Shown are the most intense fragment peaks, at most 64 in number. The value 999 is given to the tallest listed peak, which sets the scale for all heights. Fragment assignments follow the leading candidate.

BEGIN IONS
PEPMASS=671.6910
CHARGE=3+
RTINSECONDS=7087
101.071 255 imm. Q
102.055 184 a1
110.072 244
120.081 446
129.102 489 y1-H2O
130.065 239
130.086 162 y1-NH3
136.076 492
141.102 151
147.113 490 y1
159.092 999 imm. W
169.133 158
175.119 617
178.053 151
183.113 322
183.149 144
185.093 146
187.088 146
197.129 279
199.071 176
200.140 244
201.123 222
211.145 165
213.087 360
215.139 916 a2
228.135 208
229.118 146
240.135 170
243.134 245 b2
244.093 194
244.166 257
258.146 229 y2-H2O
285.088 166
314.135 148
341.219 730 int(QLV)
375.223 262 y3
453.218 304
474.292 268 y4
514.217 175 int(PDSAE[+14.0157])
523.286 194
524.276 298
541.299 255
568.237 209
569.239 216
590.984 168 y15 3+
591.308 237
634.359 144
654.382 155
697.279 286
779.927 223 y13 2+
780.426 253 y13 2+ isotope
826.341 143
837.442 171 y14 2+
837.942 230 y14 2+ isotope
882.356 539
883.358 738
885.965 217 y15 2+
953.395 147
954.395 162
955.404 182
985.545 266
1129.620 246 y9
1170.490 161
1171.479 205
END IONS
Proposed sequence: EIPDSAE[+14.0157]KWEQLVVVEK
Match confidence: 25%
Alternatives: EIPDSAEK[+14.0157]WEQLVVVEK (10%)
These differ only in where the modification sits.

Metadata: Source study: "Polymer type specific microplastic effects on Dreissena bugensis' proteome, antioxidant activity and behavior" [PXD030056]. Sample origin: Dreissena rostriformis bugensis. Recorded for this sample: material: digestive gland. Cleaved with trypsin. The instrument used was Q Exactive HF-X.